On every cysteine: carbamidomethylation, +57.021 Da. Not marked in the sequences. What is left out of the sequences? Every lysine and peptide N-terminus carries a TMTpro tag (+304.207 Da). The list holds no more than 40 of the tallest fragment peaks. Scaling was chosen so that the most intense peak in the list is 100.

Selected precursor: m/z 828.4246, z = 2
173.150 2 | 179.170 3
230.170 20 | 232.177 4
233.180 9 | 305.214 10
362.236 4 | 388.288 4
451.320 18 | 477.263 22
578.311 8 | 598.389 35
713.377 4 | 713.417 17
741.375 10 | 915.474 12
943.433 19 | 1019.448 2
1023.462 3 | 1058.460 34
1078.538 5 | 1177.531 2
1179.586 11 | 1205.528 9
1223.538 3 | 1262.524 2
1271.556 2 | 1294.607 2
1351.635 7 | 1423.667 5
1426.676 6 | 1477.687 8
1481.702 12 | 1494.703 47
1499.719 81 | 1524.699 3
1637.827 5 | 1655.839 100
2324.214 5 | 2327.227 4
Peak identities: 451.320 (y1), 598.389 (y2), 713.417 (y3), 915.474 (y5), 1078.538 (y6), 1179.586 (y7), 1294.607 (y8), 362.236 (b1), 477.263 (b2), 578.311 (b3), 741.375 (b4), 943.433 (b6), 1058.460 (b7), 1205.528 (b8), 713.377 (a4), 1177.531 (a8), 1655.839 (prec), 305.214 (whole tag)
Suggested sequence: GDTYSDDFK
Est. probability: 0.99
Modifications: only the fixed ones
Error: +0.7 ppm
Cleavages seen: 7 of 8
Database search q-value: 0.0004
Protein: Mitochondrial antiviral-signaling protein isoform X1 (MAVS, A0A9F2R9R2)
Organism: Python bivittatus
Observed mass: 1654.835 Da

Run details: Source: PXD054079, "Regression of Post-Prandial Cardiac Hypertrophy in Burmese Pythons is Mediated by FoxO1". Species sampled: Python bivittatus. Sample details: material: heart ventricle tissue; mixed: pooled feeding timepoints (TMT multiplex). Cleaved with trypsin. Mass spectrometer: Q Exactive HF-X. Fragments with a clear isotope pattern were recalculated as singly charged ions.